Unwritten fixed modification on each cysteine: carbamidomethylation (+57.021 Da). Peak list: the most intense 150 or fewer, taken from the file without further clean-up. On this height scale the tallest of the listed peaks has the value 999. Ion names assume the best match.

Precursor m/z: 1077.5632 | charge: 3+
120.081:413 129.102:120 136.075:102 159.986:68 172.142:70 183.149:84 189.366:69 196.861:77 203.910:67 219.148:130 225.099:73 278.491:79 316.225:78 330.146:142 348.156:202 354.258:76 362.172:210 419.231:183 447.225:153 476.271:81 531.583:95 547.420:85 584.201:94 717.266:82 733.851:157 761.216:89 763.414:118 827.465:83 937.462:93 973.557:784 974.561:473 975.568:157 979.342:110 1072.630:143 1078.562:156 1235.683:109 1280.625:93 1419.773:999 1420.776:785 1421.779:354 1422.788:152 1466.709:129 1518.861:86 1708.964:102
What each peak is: no ion series assigned
Assignment: no confident match
Precursor neutral mass: 3229.668 Da

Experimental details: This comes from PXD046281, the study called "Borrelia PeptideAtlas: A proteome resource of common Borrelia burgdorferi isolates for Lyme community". Source species: Borreliella burgdorferi. Experimental condition: run type: fraction series; strain: B31-5A4; extract: total proteome, high pH reversed-phase fractionation; fraction: fraction 11.